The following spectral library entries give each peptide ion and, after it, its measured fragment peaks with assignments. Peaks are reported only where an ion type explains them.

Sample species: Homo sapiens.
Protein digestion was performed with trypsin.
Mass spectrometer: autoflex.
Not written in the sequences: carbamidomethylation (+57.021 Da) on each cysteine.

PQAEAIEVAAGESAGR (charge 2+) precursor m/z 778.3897
226.118 15 "b2"
297.153 24 "b3"
426.196 25 "b4"
469.239 13 "a5"
479.220 6 "b5-H2O"
480.209 5 "b5-NH3"
497.229 43 "b5"
519.248 7 "y5"
576.270 38 "y6"
582.320 11 "a6"
610.320 28 "b6"
647.308 46 "y7"
711.364 5 "a7"
718.344 100 "y8"
721.355 13 "b7-H2O"
729.857 5 "y15++"
739.358 31 "b7"
769.386 5 "parent-H2O++"
769.873 35 "parent-NH3++"
817.413 73 "y9"
838.428 20 "b8"
909.469 13 "b9"
928.440 6 "y10-H2O"
946.453 92 "y10"
1059.541 48 "y11"
1130.572 39 "y12"
1259.613 18 "y13"
1330.663 36 "y14"
How sure: 99%

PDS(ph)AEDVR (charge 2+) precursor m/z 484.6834
274.185 15 "y2"
352.090 7 "a3"
353.144 6 "b4-H3PO4"
389.216 6 "y3"
435.702 31 "parent-H3PO4++"
475.682 8 "parent-H2O++"
518.251 11 "y4"
580.162 6 "b5"
597.207 25 "b6-H3PO4"
658.314 29 "y6-H3PO4"
695.186 15 "b6"
756.293 19 "y6"
773.341 100 "y7-H3PO4"
871.320 3 "y7"
How sure: 99%

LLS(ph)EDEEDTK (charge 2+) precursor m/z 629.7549
227.175 5 "b2"
248.157 14 "y2"
363.185 10 "y3"
394.169 8 "b3"
492.231 17 "y4"
524.225 34 "y9-H3PO4++"
573.211 12 "y9++"
580.765 100 "parent-H3PO4++"
621.270 18 "y5"
669.303 6 "b6-H3PO4"
736.296 39 "y6"
798.352 5 "b7-H3PO4"
847.328 5 "y7-H2O"
865.339 20 "y7"
913.368 13 "b8-H3PO4"
934.356 69 "y8-H3PO4"
1011.351 7 "b8"
1014.334 7 "y8-H2O"
1014.420 5 "b9-H3PO4"
1032.336 75 "y8"
1047.448 32 "y9-H3PO4"
1145.428 6 "y9"
How sure: 99%